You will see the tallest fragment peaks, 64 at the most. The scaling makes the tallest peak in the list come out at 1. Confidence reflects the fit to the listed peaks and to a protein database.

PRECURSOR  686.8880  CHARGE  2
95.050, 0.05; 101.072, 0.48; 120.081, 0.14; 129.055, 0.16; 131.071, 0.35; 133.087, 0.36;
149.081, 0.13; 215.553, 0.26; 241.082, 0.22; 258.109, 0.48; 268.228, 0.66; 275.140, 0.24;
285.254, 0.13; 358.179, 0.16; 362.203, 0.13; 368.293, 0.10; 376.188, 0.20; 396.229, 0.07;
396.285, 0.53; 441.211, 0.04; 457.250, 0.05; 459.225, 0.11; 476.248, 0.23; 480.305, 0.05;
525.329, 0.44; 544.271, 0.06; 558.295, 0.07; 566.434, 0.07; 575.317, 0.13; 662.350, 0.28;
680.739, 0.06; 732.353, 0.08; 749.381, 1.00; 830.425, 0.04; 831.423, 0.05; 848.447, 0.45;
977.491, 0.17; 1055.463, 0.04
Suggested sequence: (+210.20)-GQEVSSVNNTK, 0.90
PTMs: myristoylation on the N-terminus; Theoretical neutral mass: 1371.7609 Da; Cleavages seen: 8 of 10; Protein: Calcium-dependent protein kinase 4 (CDPK4, Q8IBS5); Protein positions: 2-12; Protein's organism: Plasmodium falciparum
Peak assignments: 362.20 -> y3, 476.25 -> y4, 575.32 -> y5, 662.35 -> y6, 749.38 -> y7, 848.45 -> y8, 977.49 -> y9, 268.23 -> b1, 396.29 -> b2, 525.33 -> b3, 459.23 -> y4-NH3, 558.30 -> y5-NH3, 732.35 -> y7-NH3, 831.42 -> y8-NH3, 544.27 -> y10-H2O^2, 368.29 -> a2, 258.11 -> int. QE, 101.07 -> imm Q

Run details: The sample derives from Plasmodium falciparum 3D7. Sample conditions: strain: 3D7. The proteins were cleaved with trypsin. MS instrument: Q Exactive HF-X | fragmentation: HCD.